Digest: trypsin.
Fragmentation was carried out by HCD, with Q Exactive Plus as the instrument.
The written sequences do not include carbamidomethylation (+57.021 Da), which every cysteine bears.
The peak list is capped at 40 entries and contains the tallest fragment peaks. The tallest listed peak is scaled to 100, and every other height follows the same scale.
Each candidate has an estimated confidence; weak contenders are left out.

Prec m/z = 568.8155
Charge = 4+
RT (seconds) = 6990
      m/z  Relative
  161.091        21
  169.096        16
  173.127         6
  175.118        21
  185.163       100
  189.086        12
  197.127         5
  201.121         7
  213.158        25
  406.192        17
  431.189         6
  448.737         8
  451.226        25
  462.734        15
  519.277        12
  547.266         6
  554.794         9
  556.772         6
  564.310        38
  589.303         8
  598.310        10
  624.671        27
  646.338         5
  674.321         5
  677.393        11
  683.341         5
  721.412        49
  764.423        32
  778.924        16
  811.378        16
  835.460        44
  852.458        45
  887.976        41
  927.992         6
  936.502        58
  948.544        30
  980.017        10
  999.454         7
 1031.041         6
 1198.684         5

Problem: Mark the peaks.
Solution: y(1) +R 175.118; y(3) +FE 451.226; y(4) +L 564.310; y(5) +I 677.393; y(6) +S 764.423; y(7) +A 835.460; y(8) +L 948.544; y(10) +HI 1198.684; y(12)²⁺ +SR 721.412; y(13)²⁺ +D 778.924; y(14)²⁺ +F 852.458; y(15)²⁺ +A 887.976; y(16)²⁺ +P 936.502; y(16)³⁺ 624.671; y(17)²⁺ +S 980.017; b(2) +VI 213.158; y(16)-NH3²⁺ 927.992; a(2) 185.163; internal TS-CO 161.091; internal PA 169.096; internal SI-CO 173.127; internal TS 189.086; internal SI 201.121; internal PAFD 431.189; internal PAFDSR 674.321

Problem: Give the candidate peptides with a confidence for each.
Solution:
1) VITSPAFDSRHILASILFER - high

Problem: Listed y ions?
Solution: y1, y3, y4, y5, y6, y7, y8, y10, y12, y13, y14, y15, y16 and y17.